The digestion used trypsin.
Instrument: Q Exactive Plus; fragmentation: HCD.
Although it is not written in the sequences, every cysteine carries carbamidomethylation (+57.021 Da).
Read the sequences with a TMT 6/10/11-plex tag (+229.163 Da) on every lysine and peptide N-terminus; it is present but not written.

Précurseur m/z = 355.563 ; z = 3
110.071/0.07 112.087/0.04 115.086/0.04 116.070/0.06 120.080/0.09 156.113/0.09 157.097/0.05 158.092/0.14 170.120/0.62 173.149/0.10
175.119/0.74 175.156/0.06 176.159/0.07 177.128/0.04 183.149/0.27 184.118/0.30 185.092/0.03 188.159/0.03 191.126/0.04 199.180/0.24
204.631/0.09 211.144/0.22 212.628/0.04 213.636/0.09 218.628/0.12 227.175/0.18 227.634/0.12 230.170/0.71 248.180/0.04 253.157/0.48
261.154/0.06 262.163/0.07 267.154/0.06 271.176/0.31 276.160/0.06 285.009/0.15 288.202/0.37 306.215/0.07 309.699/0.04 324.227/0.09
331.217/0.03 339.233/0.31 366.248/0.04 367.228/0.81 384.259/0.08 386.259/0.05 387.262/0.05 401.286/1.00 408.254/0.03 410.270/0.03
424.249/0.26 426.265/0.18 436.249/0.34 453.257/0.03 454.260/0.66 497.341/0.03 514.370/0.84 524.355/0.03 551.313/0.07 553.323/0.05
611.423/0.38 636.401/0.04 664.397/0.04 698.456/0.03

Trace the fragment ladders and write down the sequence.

The precursor m/z of 355.563 at charge 3+ translates to a neutral mass of 1063.667 Da.

y-ion series, C-terminus onward, starting at 19.018 (water plus a proton):
y1 175.119: +156.101 = R
y2 288.202: +113.083 = L/I
y3 401.286: +113.084 = L/I
y4 514.370: +113.084 = L/I
y5 611.423: +97.053 = P
y6 698.456: +87.033 = S
What is left from the last y ion to MH+: 366.22 = H with the terminal +229.16

The b series is read from the N-terminus and starts from a proton (1.007):
b1 367.228: +366.221 = H with the terminal +229.16
b2 454.260: +87.032 = S
b3 551.313: +97.053 = P
b4 664.397: +113.084 = L/I
What remains between the final b ion and the whole peptide (MH+, less water)? 382.27 = unidentified residues

Matched to HSPLIIR, 1063.671 Da calc. Caveat: nothing in these steps tells L from I.

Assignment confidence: 99%
Marked peaks: immonium H 110.07; immonium R-NH3 112.09; SP-CO internal 157.10; y1-NH3 158.09; y1 175.12; PL-CO internal 183.15; b1++ 184.12; SP internal 185.09; LI-CO internal 199.18; PL internal 211.14; b2-H2O++ 218.63; LI internal 227.18; b2++ 227.63; cleaved tag 230.17; b3-H2O++ 267.15; y2-NH3 271.18; b3++ 276.16; y2 288.20; y5++ 306.22; PLI internal 324.23; a1 339.23; b1 367.23; y3-NH3 384.26; y3 401.29; a2 426.27; b2-H2O 436.25; b2 454.26; y4-NH3 497.34; y4 514.37; b3 551.31; y5 611.42; a4 636.40; b4 664.40; y6 698.46